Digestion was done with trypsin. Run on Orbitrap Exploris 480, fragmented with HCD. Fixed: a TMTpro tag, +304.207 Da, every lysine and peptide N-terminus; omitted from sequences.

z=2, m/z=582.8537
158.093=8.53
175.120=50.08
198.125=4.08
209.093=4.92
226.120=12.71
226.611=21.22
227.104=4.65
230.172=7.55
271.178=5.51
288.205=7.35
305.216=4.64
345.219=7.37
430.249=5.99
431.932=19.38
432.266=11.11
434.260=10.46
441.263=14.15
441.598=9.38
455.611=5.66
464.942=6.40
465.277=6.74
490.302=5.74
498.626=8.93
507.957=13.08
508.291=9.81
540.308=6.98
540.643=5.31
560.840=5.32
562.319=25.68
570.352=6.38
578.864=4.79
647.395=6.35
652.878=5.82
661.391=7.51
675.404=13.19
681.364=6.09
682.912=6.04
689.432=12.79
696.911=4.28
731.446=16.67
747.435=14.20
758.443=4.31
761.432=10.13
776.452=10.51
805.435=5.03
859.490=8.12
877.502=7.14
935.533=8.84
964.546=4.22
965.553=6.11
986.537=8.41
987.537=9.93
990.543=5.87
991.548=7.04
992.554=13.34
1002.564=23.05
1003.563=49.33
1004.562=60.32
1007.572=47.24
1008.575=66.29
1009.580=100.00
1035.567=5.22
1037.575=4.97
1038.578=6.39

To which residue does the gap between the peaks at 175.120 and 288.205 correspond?
Subtraction gives 113.085, which matches the residue mass of leucine or isoleucine (L/I) (113.084).

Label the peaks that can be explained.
[(175.120, "y1"), (562.319, "b2"), (731.446, "y6"), (675.404, "b3"), (776.452, "b4"), (434.260, "b1"), (158.093, "y1-NH3"), (859.490, "b5-H2O"), (288.205, "y2"), (877.502, "b5"), (490.302, "y4"), (271.178, "y2-NH3"), (305.216, "intact tag"), (758.443, "b4-H2O")]

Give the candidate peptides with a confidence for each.
1. EQITTLR, 0.99

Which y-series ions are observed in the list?
y1, y2, y4 and y6.

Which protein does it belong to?
Protein bicaudal D homolog 2 (Bicd2, Q921C5), residues 684 to 690.

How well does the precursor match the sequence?
Using the theoretical m/z of 582.8490, one obtains an error of +8.0 ppm.

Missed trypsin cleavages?
It has none.